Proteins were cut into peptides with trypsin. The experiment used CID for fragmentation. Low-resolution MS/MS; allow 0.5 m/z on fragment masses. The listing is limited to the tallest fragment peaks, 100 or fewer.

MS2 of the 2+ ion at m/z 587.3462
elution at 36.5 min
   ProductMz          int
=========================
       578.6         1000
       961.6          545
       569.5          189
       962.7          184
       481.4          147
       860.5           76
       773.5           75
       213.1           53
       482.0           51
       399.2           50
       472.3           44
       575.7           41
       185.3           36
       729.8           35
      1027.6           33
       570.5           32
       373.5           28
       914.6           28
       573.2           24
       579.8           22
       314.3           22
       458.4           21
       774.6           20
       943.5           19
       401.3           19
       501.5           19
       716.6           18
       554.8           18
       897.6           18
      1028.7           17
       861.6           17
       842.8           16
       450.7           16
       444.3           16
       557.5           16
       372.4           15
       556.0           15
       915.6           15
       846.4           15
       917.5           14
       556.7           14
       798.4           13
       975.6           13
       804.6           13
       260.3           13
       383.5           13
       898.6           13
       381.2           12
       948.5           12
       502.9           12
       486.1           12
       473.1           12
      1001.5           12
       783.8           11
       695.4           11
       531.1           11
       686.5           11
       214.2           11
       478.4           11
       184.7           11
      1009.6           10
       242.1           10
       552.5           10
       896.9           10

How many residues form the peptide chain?
Residue count: 12.

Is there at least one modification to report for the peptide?
Negative.

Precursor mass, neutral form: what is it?
Evaluating 2 × (m/z − 1.00728) gives 1172.678 Da.

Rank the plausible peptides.
LVTSGNTGAILK (almost certain, 99%)

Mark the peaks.
578.6 is prec-18^2+, 961.6 is y(10), 962.7 is y(10) M+1, 481.4 is y(10)^2+, 860.5 is y(9), 213.1 is b(2), 472.3 is y(10)-18^2+, 185.3 is a(2), 1027.6 is b(11), 914.6 is b(10), 314.3 is b(3), 458.4 is b(5), 1028.7 is b(11) M+1, 861.6 is y(9) M+1, 915.6 is b(10) M+1

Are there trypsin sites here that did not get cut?
No missed sites.

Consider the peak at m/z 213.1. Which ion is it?
You are looking at b(2) at m/z 213.1, which corresponds to the first 2 residues (LV), charge 1+.

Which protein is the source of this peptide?
Dihydroxy-acid dehydratase (ilvD, A0A1M5PMW5, Butyrivibrio fibrisolvens), residues 541 to 552.